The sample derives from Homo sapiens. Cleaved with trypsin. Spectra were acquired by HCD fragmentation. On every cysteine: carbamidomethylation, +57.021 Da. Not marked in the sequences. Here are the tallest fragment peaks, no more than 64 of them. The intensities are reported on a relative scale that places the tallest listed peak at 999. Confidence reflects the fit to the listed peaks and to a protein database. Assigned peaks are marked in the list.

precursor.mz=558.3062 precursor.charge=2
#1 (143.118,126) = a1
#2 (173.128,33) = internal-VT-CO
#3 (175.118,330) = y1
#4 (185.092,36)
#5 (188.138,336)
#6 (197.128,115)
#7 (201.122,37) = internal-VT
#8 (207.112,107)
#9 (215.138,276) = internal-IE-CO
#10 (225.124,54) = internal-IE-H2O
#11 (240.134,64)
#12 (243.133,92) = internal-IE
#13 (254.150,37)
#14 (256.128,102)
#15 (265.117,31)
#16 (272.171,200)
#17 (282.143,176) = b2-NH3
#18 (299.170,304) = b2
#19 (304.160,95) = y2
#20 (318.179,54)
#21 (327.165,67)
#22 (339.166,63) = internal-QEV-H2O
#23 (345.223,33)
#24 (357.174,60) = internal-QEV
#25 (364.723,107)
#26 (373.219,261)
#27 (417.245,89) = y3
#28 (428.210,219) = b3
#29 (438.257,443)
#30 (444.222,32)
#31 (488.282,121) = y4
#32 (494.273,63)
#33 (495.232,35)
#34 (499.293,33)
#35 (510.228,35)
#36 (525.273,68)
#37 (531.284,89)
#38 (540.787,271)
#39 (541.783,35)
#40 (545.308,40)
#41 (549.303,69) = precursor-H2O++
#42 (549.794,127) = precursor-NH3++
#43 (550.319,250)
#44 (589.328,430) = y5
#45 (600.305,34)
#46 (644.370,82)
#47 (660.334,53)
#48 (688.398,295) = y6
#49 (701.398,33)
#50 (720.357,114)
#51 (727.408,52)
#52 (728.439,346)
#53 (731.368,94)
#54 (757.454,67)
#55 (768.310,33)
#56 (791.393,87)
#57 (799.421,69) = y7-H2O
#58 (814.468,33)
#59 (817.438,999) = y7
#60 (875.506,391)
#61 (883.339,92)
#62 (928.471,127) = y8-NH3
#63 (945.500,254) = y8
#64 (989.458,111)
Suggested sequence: [Acetyl]-KQEVTAIER
P(correct): 85%
Other possibilities: K[Acetyl]QEVTAIER [15%]
PTMs: acetylation on the N-terminus
Chemical formula: C47H82N14O17
Theoretical neutral mass: 1114.5982 Da
Precursor mass error: -0.3 ppm
Explained intensity: 49%
Backbone bonds with an ion: 8 of 8
Protein: Protein FAM114A2 (FAM114A2, Q9NRY5)
Protein's organism: Homo sapiens
Order not shown by the fragments: none